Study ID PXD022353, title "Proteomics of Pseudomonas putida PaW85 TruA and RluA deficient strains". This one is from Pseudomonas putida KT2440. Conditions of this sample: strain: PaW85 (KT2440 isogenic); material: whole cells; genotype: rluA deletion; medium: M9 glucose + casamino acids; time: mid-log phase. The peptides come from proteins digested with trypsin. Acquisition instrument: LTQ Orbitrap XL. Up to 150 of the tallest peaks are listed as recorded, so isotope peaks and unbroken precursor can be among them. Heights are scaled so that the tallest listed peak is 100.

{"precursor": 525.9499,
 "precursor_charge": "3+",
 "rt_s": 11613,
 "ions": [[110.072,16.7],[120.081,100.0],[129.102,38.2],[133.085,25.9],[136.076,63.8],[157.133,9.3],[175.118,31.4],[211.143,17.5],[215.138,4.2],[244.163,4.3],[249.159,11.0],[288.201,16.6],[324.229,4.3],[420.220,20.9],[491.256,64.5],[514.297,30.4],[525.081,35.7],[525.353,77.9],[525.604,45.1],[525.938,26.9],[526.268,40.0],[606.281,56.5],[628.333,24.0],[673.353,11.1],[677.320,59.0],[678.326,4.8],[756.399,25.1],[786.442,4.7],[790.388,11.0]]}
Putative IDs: {"YLDAPLLLADASTGR": 0.99}
Modified residues: none
Molecular formula: C70H114N18O23
Explained intensity: 40%
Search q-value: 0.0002
Observed mass: 1574.828 Da
Fragment matches: 136.076 (immonium Y) | 175.118 (y1) | 211.143 (int PL) | 249.159 (a2) | 324.229 (int PLL) | 420.220 (y4) | 491.256 (y5) | 606.281 (y6) | 673.353 (b6) | 677.320 (y7) | 678.326 (y7 iso1) | 786.442 (b7)